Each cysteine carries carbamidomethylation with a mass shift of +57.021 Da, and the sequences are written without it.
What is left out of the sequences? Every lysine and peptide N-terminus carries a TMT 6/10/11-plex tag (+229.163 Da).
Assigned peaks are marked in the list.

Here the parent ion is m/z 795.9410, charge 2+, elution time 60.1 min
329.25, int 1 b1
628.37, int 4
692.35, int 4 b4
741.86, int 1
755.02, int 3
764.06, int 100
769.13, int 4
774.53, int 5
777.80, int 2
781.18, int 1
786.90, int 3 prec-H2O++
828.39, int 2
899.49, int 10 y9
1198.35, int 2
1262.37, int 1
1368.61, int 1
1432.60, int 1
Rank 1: VTM(+15.99)DAPVSSVALR
Conf.: probable, 90%
Mods: oxidation on M3; Molecular formula: C65[13C]4H120N17[15N]O22S; Error: +1.5 ppm; Explained intensity: 12%; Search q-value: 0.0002; Protein's organism: Homo sapiens; Precursor neutral mass: 1589.867 Da

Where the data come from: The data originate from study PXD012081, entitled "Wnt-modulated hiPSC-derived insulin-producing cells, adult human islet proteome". Taxon: Homo sapiens. Sample details: run type: fraction series; material: hiPSC-derived pancreatic endocrine cells and adult pancreatic islets (mixed in TMT pool); extract: basic pH reversed-phase peptide fraction. Cleavage enzyme: trypsin. Instrument used: Orbitrap Fusion. Fragmentation used: CID. MS2 resolution: low (0.5 m/z tolerance).